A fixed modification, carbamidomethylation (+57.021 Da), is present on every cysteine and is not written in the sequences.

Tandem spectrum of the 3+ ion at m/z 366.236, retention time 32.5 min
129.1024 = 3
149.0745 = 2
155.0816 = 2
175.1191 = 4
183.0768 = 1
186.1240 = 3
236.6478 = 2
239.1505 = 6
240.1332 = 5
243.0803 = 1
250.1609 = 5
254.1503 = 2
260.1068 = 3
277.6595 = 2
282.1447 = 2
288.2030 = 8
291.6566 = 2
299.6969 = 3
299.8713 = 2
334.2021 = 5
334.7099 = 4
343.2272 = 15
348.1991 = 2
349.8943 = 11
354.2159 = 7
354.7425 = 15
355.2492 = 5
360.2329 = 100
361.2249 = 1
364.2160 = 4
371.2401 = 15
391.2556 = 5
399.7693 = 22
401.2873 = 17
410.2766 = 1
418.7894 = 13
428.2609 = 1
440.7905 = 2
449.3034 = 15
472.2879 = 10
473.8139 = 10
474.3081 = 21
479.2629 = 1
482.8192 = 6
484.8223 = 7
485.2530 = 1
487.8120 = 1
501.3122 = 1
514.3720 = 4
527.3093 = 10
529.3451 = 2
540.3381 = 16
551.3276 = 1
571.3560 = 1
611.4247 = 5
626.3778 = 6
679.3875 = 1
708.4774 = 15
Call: QAVLRQLLR (99%)
PTMs: none
Formula: C48H89N17O12
Bonds covered: 8 of 8
Order not shown by the fragments: none
What each peak is: 175.1191 = y1+, 183.0768 = b2-NH3+, 282.1447 = b3-NH3+, 288.2030 = y2+, 299.8713 = y7+++, 334.7099 = y5-NH3++, 343.2272 = y5++, 360.2329 = prec-H2O+++, 391.2556 = y6-NH3++, 399.7693 = y6++, 401.2873 = y3+, 440.7905 = y7-NH3++, 449.3034 = y7++, 484.8223 = y8++, 529.3451 = y4+, 551.3276 = b5-NH3+, 679.3875 = b6-NH3+

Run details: The sample: run type: standard. Ion dissociation was performed by HCD. These are synthetic peptides, not a digest.